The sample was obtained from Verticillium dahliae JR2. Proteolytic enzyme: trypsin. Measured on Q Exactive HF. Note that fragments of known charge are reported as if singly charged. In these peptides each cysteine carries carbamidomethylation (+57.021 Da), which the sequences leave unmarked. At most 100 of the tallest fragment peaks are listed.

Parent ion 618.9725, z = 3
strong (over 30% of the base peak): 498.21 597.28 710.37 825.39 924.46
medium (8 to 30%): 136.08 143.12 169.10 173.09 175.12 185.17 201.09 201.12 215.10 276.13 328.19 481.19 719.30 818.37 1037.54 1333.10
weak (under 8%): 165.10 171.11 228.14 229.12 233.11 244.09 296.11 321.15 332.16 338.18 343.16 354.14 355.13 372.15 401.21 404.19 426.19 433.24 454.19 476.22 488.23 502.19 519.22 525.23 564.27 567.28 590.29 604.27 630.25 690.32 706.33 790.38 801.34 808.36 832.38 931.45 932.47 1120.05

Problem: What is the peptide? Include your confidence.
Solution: AEFQQDVIVDLVCYR
Assignment confidence: 99%
Not ruled out: none

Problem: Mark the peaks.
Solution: 136.08 -> immonium Y, 173.09 -> a2, 175.12 -> y1, 201.09 -> b2, 201.12 -> int(DL-CO), 215.10 -> int(DV), 229.12 -> int(DL), 244.09 -> int(QD), 276.13 -> int(FQ), 321.15 -> y2-NH3, 328.19 -> int(DVI), 338.18 -> y2, 343.16 -> int(QDV), 372.15 -> int(QQD), 404.19 -> y6-H2O++, 476.22 -> b4, 481.19 -> y3-NH3, 498.21 -> y3, 519.22 -> int(FQQD), 597.28 -> y4, 604.27 -> b5, 710.37 -> y5, 719.30 -> b6, 801.34 -> b7-NH3, 808.36 -> y6-NH3, 818.37 -> b7, 825.39 -> y6, 924.46 -> y7, 931.45 -> b8, 1037.54 -> y8

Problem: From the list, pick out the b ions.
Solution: b2, b4, b5, b6, b7 and b8.

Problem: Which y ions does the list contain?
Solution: y1, y2, y3, y4, y5, y6, y7 and y8.

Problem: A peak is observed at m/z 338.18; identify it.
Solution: For m/z 338.18, the assignment is y2: the last 2 residues (YR), charge 1+.